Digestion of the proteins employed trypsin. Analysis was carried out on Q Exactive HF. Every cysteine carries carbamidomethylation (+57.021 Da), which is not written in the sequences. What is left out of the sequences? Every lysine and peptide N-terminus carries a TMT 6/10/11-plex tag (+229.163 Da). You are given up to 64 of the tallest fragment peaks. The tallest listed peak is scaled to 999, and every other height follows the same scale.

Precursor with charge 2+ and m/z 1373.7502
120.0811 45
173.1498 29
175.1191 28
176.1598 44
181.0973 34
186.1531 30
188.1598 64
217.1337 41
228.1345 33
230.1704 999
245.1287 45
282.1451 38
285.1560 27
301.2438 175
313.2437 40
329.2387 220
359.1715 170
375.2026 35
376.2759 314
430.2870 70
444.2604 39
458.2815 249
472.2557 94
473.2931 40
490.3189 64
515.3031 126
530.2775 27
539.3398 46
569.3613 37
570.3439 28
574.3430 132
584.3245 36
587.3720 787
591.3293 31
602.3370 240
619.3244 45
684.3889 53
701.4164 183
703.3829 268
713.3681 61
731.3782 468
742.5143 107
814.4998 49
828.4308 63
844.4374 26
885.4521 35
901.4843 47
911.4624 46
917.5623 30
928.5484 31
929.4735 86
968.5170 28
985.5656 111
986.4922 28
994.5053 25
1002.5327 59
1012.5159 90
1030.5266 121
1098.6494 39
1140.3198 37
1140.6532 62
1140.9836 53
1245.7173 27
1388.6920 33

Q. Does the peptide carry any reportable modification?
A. Modifications to report: none.

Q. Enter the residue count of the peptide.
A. A total of 21 residues.

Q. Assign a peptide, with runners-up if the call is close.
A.
  VEGSEPTTPFNLFIGNLNPNK (0.99)

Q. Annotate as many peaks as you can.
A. 376.2759 y1; 490.3189 y2; 587.3720 y3; 701.4164 y4; 814.4998 y5; 928.5484 y6; 985.5656 y7; 1098.6494 y8; 1245.7173 y9; 329.2387 b1; 458.2815 b2; 515.3031 b3; 602.3370 b4; 731.3782 b5; 828.4308 b6; 929.4735 b7; 1030.5266 b8; 1388.6920 b11; 473.2931 y2-NH3; 569.3613 y3-H2O; 570.3439 y3-NH3; 684.3889 y4-NH3; 584.3245 b4-H2O; 713.3681 b5-H2O; 911.4624 b7-H2O; 1012.5159 b8-H2O; 301.2438 a1; 430.2870 a2; 574.3430 a4; 703.3829 a5; 901.4843 a7; 1002.5327 a8; 217.1337 int(PF-CO); 228.1345 int(NL); 245.1287 int(PF); 285.1560 int(IGN); 359.1715 int(PFN); 375.2026 int(FNL); 472.2557 int(PFNL); 619.3244 int(PFNLF); 120.0811 imm. F; 230.1704 cleaved tag

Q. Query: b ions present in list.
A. b1, b2, b3, b4, b5, b6, b7, b8 and b11.

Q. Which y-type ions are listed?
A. y1, y2, y3, y4, y5, y6, y7, y8 and y9.

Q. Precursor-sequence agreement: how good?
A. The mass error is +4.2 ppm, as the calculated m/z is 1373.7444.